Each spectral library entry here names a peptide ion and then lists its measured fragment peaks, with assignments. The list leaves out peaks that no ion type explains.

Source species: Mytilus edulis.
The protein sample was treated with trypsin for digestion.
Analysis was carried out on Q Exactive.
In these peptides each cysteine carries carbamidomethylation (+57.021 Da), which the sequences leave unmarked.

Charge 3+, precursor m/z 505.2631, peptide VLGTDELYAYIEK
129.102 18% y1-H2O
130.086 10% y1-NH3
136.075 100% imm. Y
147.113 11% y1
185.165 15% a2
207.112 12% internal YA-CO
213.158 10% b2
215.138 3% internal EL-CO
217.081 3% internal TD
235.107 23% internal YA
243.133 4% internal EL
245.076 12% internal DE
249.159 9% internal LY-CO
258.143 16% y2-H2O
276.155 17% y2
277.154 4% internal LY
348.192 5% internal LYA
387.187 3% internal LGTD
389.238 12% y3
398.169 9% internal YAY
403.142 3% internal GTDE
406.195 3% internal ELY
552.300 20% y4
597.287 4% b6-H2O
623.338 28% y5
786.399 20% y6
899.484 4% y7
Estimated probability: 0.99

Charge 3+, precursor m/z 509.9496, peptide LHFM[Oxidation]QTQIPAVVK
110.071 26% imm. H
120.080 100% imm. F
129.102 55% y1-H2O
130.086 25% y1-NH3
147.112 38% y1
173.127 9% y3^2+
246.180 28% y2
251.150 28% b2
257.172 11% y5^2+
268.164 50% internal PAV
367.233 16% internal PAVV
378.676 17% b6-H2O^2+
387.685 5% b6^2+
398.217 21% b3
416.284 10% y4
513.338 65% y5
545.250 17% b4
626.419 16% y6
673.302 10% b5
756.339 9% b6-H2O
Estimated probability: 0.99

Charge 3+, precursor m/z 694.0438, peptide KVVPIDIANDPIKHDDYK
147.112 31% y1
211.143 31% b2-NH3
299.242 20% a3
309.228 37% b3-H2O
310.176 74% y2
310.210 10% b3-NH3
326.171 100% internal PID
327.238 30% b3
368.118 11% internal HDD
439.254 25% internal PIDI
496.215 9% internal KHDD
510.289 11% internal PIDIA
540.225 10% y4
677.287 55% y5
706.349 33% y12-NH3^2+
805.385 39% y6
868.425 18% y15-H2O^2+
877.441 51% y15^2+
1015.517 79% y8
1130.546 12% y9
1244.597 18% y10
1315.622 24% y11
1543.727 19% y13
Estimated probability: 0.99

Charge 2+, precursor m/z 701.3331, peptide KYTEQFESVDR
101.071 9% imm. Q
102.055 10% imm. E
120.080 11% imm. F
136.075 45% imm. Y
158.092 8% y1-NH3
175.118 68% y1
273.117 7% y2-NH3
292.165 10% b2
476.243 26% y4
605.283 21% y5
692.315 9% parent-H2O^2+
692.824 11% parent-NH3^2+
752.351 34% y6
880.409 42% y7
1009.451 46% y8
1110.504 100% y9
1255.547 10% y10-H2O
1273.566 57% y10
Estimated probability: 0.99

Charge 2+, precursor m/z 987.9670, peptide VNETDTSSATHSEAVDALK
147.113 45% y1
197.091 12% b2-NH3
214.118 82% b2
217.081 12% internal TD
226.081 12% internal NE-H2O
244.092 47% internal NE
260.196 36% y2
331.233 63% y3
343.160 40% b3
345.141 11% internal NET
444.210 12% b4
446.260 57% y4
447.173 10% internal ETDT
460.166 13% internal NETD
545.328 24% y5
616.361 35% y6
745.407 32% y7
766.360 10% y15^2+
832.439 100% y8
969.502 61% y9
979.461 29% parent-NH3^2+
1070.547 58% y10
1141.578 39% y11
1228.597 64% y12
1315.653 67% y13
1359.566 12% b13
1416.694 40% y14
1430.593 24% b14
1529.674 11% b15
1531.720 40% y15
1615.748 10% y16-NH3
1627.688 13% b16-NH3
1632.784 23% y16
1644.675 28% b16
Estimated probability: 0.99

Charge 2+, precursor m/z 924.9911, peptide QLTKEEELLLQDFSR
175.118 21% y1
187.143 5% internal LT-CO
197.128 14% internal LT-H2O
214.154 23% a2
215.139 4% internal LT
224.139 18% b2-H2O
225.122 4% b2-NH3
230.150 23% internal TK
242.149 17% b2
262.150 3% y2
325.186 6% b3-H2O
326.169 4% b3-NH3
343.197 15% b3
409.218 44% y3
453.277 4% b4-H2O
524.246 17% y4
652.304 26% y5
712.343 5% b6-NH3
753.887 5% y12^2+
765.383 52% y6
804.414 16% y13^2+
841.397 6% b7-NH3
878.473 54% y7
915.984 63% parent-H2O^2+
916.478 87% parent-NH3^2+
991.556 49% y8
1066.580 4% b9-H2O
1120.597 43% y9
1231.620 6% y10-H2O
1249.638 89% y10
1360.675 15% y11-H2O
1378.679 100% y11
1506.772 31% y12
1607.819 50% y13
Estimated probability: 0.99